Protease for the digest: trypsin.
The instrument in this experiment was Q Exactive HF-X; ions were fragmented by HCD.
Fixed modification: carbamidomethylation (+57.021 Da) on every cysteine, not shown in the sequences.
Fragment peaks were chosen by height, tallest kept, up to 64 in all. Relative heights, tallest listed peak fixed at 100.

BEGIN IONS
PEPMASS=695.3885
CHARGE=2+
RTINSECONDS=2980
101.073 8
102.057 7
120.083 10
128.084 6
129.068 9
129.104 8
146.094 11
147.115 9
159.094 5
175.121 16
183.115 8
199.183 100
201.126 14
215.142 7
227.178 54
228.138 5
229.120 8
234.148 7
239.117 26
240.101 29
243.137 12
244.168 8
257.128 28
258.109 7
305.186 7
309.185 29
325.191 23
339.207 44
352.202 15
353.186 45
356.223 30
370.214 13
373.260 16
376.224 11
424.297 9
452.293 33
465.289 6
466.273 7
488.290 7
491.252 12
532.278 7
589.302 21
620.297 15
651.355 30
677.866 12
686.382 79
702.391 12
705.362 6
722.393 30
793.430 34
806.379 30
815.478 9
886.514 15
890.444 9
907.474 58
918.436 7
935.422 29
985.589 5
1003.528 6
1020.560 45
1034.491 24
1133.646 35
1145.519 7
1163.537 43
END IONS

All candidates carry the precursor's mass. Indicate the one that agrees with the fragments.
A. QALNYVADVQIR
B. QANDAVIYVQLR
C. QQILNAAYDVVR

C, that is, QQILNAAYDVVR.

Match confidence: high
Matched peaks: 175.121 -> y1, 373.260 -> y3, 488.290 -> y4, 651.355 -> y5, 722.393 -> y6, 793.430 -> y7, 907.474 -> y8, 1020.560 -> y9, 1133.646 -> y10, 257.128 -> b2, 370.214 -> b3, 705.362 -> y6-NH3, 890.444 -> y8-NH3, 1003.528 -> y9-NH3, 239.117 -> b2-H2O, 240.101 -> b2-NH3, 352.202 -> b3-H2O, 353.186 -> b3-NH3, 465.289 -> b4-H2O, 466.273 -> b4-NH3, 101.073 -> a1, 686.382 -> precursor-H2O 2+, 228.138 -> internal-LN
Likely interfering peptide: LIEVEWEDAASK, 2+, precursor 695.36. Ions: 147.115 -> y1, 227.178 -> b2, 234.148 -> y2, 305.186 -> y3, 356.223 -> b3, 376.224 -> y4, 491.252 -> y5, 620.297 -> y6, 806.379 -> y7, 935.422 -> y8, 1034.491 -> y9, 1163.537 -> y10